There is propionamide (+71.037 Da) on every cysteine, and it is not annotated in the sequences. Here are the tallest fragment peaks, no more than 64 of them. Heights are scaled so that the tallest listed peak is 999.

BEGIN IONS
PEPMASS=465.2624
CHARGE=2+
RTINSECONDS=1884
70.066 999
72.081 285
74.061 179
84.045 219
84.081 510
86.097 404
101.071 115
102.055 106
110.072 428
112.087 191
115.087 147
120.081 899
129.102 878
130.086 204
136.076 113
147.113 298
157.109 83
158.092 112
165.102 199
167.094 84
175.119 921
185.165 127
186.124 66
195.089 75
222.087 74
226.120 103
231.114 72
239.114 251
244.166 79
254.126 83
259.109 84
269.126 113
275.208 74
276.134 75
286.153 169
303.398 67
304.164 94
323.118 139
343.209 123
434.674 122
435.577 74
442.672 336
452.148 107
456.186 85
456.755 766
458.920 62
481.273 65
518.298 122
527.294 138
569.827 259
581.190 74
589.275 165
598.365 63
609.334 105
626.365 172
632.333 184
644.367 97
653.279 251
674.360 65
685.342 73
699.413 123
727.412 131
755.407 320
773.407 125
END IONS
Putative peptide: REQLVER (0.99)
Elemental formula: C38H68N14O13 | Calculated mass: 928.5090 Da | Matched intensity: 35% | Bonds covered: 5 of 6 | Protein match: DISP complex protein LRCH3 (LRCH3, Q96II8) | Taxon: Homo sapiens | Order not fixed by the main ion series: Q3-L4
Peak labels: y1+ at 175.119; precursor-NH3++ at 456.755; imm. L/I at 86.097; b6+ at 755.407; imm. V at 72.081; imm. E-H2O at 84.045; imm. R-NH3 at 112.087; b5+ at 626.365; b2+ at 286.153; b4+ at 527.294; a6+ at 727.412; y6+ at 773.407; imm. Q at 101.071; b2-NH3+ at 269.126; y1-NH3+ at 158.092; imm. E at 102.055; b5-NH3+ at 609.334; y5+ at 644.367; y2+ at 304.164; y1-H2O+ at 157.109; a5+ at 598.365

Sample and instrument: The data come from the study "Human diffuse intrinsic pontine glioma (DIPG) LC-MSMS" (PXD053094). The sample derives from Homo sapiens. Sample conditions: material: anti-Flag immunoprecipitate from whole-cell lysate; extract: Flag affinity pull-down, SDS-PAGE gel bands. Proteolysis: trypsin. The mass spectrometer used was Q Exactive HF, with HCD as the fragmentation method.